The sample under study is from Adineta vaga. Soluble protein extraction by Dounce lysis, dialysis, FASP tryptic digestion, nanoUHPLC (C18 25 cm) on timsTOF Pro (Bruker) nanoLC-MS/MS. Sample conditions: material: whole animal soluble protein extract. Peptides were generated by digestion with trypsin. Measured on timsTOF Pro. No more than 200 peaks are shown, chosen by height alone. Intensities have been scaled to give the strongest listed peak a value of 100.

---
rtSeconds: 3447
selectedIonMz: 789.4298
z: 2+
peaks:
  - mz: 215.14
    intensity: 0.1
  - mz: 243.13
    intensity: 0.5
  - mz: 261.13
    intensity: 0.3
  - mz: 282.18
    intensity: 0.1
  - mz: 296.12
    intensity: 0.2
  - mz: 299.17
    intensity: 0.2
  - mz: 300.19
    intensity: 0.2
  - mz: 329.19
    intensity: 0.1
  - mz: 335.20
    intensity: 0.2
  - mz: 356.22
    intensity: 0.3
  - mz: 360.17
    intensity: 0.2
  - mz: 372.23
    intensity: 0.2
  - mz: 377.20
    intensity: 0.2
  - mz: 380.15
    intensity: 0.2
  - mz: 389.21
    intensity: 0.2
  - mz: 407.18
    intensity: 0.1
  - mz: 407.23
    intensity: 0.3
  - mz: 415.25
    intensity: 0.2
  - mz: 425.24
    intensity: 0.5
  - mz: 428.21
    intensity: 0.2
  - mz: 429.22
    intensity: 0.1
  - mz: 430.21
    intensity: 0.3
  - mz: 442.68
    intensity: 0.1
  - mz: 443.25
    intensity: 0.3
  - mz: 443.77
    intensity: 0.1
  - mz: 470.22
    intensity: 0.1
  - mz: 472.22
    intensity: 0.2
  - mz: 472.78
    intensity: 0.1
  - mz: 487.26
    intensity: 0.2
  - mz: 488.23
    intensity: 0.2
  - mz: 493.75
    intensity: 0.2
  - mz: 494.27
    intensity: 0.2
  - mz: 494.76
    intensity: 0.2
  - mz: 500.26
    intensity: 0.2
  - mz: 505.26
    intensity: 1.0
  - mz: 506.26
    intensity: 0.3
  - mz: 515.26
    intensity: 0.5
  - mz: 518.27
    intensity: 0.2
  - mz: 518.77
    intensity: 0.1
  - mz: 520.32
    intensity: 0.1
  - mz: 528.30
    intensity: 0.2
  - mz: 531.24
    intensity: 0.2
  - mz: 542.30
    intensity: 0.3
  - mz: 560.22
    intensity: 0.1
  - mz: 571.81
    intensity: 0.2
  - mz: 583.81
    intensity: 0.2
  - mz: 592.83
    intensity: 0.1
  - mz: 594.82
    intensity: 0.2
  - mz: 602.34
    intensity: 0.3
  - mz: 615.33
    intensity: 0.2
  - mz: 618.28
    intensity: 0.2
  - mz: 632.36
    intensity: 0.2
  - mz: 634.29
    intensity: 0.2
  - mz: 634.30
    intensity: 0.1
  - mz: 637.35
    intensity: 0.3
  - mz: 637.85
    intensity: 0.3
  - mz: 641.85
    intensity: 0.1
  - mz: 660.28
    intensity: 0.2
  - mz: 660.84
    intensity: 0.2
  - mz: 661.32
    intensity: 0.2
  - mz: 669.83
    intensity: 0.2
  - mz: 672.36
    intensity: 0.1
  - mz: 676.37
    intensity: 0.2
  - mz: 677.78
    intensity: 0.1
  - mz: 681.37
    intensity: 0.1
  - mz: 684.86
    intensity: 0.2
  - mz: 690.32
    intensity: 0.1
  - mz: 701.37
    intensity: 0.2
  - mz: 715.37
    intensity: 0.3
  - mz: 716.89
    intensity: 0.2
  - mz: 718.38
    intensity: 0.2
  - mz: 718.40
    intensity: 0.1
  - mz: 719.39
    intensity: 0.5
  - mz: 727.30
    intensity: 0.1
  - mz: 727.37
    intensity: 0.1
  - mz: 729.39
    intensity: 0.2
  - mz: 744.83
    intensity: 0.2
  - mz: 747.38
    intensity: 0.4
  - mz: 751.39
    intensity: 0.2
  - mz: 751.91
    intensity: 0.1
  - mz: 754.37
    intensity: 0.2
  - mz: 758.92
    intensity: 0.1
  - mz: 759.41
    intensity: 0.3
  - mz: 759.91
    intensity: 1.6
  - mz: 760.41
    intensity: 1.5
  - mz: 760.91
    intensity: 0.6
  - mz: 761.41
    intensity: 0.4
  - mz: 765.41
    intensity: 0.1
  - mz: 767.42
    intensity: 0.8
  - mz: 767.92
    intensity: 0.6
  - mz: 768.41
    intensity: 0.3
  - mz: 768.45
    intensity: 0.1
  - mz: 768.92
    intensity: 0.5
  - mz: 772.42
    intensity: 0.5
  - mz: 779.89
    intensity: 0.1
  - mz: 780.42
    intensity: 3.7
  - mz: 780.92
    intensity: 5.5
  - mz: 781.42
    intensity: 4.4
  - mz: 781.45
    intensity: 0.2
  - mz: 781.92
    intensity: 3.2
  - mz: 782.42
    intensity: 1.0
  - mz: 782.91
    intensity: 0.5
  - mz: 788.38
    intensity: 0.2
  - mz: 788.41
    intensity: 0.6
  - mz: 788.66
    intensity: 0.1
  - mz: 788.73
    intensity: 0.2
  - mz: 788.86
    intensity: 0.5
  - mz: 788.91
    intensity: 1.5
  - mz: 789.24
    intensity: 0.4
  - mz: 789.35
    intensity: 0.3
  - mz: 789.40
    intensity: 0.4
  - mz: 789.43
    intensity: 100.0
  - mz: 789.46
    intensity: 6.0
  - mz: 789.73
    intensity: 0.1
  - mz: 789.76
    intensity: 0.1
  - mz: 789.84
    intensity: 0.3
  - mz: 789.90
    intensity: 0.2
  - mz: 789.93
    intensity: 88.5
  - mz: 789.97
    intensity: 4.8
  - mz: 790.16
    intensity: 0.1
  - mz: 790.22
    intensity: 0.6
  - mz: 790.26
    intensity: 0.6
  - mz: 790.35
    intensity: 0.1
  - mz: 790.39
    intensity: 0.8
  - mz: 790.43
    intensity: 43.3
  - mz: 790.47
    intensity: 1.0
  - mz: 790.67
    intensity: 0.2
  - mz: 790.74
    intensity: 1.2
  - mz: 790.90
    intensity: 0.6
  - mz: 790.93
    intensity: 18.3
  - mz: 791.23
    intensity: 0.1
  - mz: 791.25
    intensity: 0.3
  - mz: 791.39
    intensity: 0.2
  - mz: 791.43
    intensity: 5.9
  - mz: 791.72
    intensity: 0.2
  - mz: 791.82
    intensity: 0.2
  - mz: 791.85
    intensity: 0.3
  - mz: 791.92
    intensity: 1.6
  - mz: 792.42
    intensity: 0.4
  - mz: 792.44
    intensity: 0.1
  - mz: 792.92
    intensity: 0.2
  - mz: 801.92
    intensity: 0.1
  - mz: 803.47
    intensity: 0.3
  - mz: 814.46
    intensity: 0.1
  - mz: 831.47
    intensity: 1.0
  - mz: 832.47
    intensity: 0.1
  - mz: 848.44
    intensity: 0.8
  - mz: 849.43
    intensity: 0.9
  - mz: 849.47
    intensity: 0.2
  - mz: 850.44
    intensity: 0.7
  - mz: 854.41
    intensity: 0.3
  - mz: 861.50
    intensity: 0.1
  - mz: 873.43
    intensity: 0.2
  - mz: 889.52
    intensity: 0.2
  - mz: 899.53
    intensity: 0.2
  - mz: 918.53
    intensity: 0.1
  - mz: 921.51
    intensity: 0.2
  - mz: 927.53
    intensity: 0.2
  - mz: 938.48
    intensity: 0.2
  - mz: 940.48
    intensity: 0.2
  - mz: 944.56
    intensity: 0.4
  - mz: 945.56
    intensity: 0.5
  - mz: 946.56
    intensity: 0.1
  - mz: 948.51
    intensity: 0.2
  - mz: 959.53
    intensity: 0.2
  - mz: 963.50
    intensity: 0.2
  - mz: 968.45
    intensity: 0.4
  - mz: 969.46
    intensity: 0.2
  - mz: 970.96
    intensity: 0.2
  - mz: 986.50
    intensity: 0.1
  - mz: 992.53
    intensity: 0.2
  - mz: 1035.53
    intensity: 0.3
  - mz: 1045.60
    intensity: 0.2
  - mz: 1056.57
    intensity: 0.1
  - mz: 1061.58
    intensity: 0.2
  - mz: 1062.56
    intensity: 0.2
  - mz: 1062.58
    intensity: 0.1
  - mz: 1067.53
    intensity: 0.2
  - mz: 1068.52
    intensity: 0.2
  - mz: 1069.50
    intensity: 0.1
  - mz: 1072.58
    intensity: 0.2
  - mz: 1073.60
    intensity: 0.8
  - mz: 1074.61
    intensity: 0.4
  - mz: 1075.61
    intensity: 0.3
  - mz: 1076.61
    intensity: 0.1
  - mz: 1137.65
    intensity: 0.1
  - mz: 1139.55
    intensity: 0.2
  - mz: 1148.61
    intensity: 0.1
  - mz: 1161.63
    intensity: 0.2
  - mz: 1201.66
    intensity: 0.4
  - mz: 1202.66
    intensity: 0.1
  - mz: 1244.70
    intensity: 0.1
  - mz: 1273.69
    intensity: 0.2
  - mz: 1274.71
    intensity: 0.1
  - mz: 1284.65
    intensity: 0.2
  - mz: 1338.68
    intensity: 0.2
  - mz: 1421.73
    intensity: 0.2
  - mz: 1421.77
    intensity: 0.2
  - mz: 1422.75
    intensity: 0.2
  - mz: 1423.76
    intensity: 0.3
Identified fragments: y3 +AMR = 377.20 | y4 +Q = 505.26 | y5 +E = 634.29 | y6 +I = 747.38 | y10 = 1161.63 | y12 +PY = 1421.73 | b4 = 518.27 | b6 +IS = 718.38 | b7 +I = 831.47 | b8 +I = 944.56 | b8++ = 472.78 | b9 +E = 1073.60 | b10 +Q = 1201.66 | y3-NH3 = 360.17 | y4-NH3 = 488.23 | b4-H2O = 500.26 | b6-NH3 = 701.37 | b7-NH3 = 814.46 | b7-H2O++ = 407.23 | b8-NH3 = 927.53 | b9-NH3 = 1056.57 | b9-H2O++ = 528.30 | b10-NH3++ = 592.83 | a7 = 803.47 | a9 = 1045.60 | p-H2O++ = 780.42 | p-NH3++ = 780.92 | p++ = 789.43 | internal-TI = 215.14 | internal-IE = 243.13 | internal-IIE = 356.22 | internal-TISI = 415.25 | internal-SIIE = 443.25 | y4 13C = 506.26 | p-NH3++ 13C = 781.42 | p-NH3++ 13C2 = 781.92 | p-NH3++ 13C3 = 782.42 | b7 13C = 832.47 | b9 13C = 1074.61 | b9 13C2 = 1075.61 | b9 13C3 = 1076.61 | b10 13C = 1202.66
Candidates, best first:
1) RPYTISIIEQAMR (99%)
Modifications: none | Elemental formula: C69H116N20O20S | Error: +3.5 ppm | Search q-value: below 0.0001 | Order not shown by the fragments: P2-Y3, I5-S6, A11-R13